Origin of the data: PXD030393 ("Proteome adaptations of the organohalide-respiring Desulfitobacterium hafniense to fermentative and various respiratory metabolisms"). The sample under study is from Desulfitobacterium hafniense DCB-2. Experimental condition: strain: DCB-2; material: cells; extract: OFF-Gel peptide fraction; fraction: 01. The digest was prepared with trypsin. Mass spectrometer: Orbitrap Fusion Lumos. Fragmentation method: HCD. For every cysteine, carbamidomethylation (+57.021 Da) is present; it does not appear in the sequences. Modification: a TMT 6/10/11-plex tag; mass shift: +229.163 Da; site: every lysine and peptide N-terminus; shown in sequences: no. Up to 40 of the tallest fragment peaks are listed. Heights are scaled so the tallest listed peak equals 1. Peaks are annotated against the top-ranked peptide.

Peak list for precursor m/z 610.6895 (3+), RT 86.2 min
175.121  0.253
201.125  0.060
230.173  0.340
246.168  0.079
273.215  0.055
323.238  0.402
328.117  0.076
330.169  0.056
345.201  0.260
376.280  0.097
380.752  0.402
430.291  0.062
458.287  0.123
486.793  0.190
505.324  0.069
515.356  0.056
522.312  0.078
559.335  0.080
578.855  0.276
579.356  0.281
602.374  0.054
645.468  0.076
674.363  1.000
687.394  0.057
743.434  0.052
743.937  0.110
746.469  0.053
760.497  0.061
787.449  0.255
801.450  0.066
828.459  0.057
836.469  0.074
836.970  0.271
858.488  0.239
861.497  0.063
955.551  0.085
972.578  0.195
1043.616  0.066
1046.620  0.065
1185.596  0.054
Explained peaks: y1 (175.12), y3 (645.47), y3 2+ (323.24), y4 (760.50), y4 2+ (380.75), y6 (972.58), y6 2+ (486.79), y7 (1043.62), y7 2+ (522.31), y8 2+ (578.86), y11 2+ (743.43), b1 (345.20), b2 (458.29), b3 (559.34), b4 (674.36), b5 (787.45), b6 (858.49), b9 (1185.60), y2-NH3 (515.36), y6-NH3 (955.55), a2 (430.29), int(PDD) (328.12), int(LTD) (330.17), cleaved tag (230.17), y8 2+ iso1 (579.36)
Rank 1: DLTDLAPDDLKR
Reliability: confident
Alternatives: none
Modified residues: only the fixed ones; Explained intensity: 80%; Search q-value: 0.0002; Measured neutral mass: 1829.047 Da; Order taken from the database: P7-D8, L10-K11